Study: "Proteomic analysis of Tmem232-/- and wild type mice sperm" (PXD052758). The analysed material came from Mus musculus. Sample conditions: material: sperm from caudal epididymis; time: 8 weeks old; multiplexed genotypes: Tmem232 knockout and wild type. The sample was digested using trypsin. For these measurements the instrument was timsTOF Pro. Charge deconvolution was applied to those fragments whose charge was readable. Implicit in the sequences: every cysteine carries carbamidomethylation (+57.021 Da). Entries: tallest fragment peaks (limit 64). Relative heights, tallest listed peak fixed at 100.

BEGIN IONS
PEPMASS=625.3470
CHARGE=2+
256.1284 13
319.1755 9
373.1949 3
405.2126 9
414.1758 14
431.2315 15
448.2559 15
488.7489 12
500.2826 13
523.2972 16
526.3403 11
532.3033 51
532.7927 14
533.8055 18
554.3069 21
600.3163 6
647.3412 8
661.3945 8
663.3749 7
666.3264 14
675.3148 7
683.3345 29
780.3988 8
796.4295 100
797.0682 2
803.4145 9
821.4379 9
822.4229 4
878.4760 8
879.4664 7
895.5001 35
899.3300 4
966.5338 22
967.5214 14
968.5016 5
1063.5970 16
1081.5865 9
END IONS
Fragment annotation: 256.1284 -> int. SPA, 448.2559 -> y7²⁺, 523.2972 -> y9-H2O²⁺, 532.3033 -> y9²⁺, 554.3069 -> y4, 666.3264 -> y5-NH3, 683.3345 -> y5, 796.4295 -> y6, 878.4760 -> y7-NH3, 895.5001 -> y7, 966.5338 -> y8, 1063.5970 -> y9
What it could be:
1. VSPAVIEHLER, 99%
Elemental formula: C55H92N16O17
Calculated monoisotopic mass: 1248.6826 Da
Intensity explained: 60%
Bond coverage: 6 of 10
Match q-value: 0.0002
Taxon: Mus musculus
Stretches of unproven order: V1-S2, H8-R11